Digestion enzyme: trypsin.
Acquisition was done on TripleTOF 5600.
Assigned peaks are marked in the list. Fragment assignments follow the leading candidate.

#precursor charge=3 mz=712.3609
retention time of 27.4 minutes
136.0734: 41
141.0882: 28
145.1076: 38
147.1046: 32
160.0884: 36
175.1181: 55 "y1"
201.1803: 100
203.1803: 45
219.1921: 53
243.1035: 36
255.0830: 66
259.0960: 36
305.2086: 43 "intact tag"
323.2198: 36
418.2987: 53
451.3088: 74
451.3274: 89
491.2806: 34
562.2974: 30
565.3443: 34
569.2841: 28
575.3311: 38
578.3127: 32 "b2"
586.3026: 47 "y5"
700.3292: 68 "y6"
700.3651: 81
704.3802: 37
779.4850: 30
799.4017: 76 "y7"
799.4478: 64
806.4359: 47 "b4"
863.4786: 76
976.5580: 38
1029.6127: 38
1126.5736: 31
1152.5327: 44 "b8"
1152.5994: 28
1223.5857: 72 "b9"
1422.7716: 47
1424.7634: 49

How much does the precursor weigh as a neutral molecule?
The neutral mass is 2134.061 Da, from (m/z − 1.00728) × 3.

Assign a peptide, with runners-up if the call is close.
[+304.2054]-WSIDGSSDAIVNPANER (99%)

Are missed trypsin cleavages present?
None.